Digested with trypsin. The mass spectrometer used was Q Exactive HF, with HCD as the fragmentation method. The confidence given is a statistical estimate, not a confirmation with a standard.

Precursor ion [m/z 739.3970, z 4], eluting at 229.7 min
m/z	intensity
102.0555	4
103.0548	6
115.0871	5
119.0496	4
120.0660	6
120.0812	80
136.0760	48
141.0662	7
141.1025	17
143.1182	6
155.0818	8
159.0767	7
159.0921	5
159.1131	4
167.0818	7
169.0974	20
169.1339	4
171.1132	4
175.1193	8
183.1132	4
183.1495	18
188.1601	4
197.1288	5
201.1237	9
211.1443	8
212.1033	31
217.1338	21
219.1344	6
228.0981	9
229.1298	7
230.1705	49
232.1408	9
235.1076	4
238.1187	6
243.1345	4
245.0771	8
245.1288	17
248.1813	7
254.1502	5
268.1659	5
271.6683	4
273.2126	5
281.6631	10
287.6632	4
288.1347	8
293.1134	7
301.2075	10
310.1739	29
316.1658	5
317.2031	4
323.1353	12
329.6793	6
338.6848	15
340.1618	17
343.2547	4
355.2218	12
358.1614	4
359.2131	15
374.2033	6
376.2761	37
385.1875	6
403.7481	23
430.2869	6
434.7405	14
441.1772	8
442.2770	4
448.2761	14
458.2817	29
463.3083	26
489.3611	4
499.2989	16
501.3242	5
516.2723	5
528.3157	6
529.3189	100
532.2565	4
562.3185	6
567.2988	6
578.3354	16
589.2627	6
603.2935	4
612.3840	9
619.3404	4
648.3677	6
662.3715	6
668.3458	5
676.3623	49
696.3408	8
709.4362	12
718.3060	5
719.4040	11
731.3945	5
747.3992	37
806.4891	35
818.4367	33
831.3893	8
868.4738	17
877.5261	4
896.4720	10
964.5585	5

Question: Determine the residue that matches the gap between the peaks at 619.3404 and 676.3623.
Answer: The interval measures 57.0219 and matches glycine (G), residue mass 57.0215.

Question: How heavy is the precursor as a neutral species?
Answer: It is 2953.559 Da, since (m/z − 1.00728) × 4 gives that value.

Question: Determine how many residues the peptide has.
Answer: 29 residues in total.

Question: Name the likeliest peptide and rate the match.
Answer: {"(+229.16)-AFNGGAAPAFSADELLASASAPPLGPLGR": 0.99}

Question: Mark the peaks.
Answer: 102.0555 is Imm-E, 120.0812 is Imm-F, 175.1193 is y1, 230.1705 is cleaved tag, 232.1408 is y2, 268.1659 is internal PLG, 273.2126 is a1, 301.2075 is b1, 316.1658 is internal PAF, 355.2218 is y7++, 358.1614 is internal DEL, 403.7481 is y8++, 442.2770 is y4, 448.2761 is b2, 499.2989 is y5, 562.3185 is b3, 589.2627 is internal PAFSAD, 612.3840 is y6, 619.3404 is b4, 648.3677 is a5, 676.3623 is b5, 709.4362 is y7, 719.4040 is a6, 747.3992 is b6, 806.4891 is y8, 818.4367 is b7, 877.5261 is y9, 964.5585 is y10

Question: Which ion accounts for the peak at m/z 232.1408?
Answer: m/z 232.1408 = y2; the last 2 residues (GR), charge 1+.

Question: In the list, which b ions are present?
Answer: b1, b2, b3, b4, b5, b6 and b7.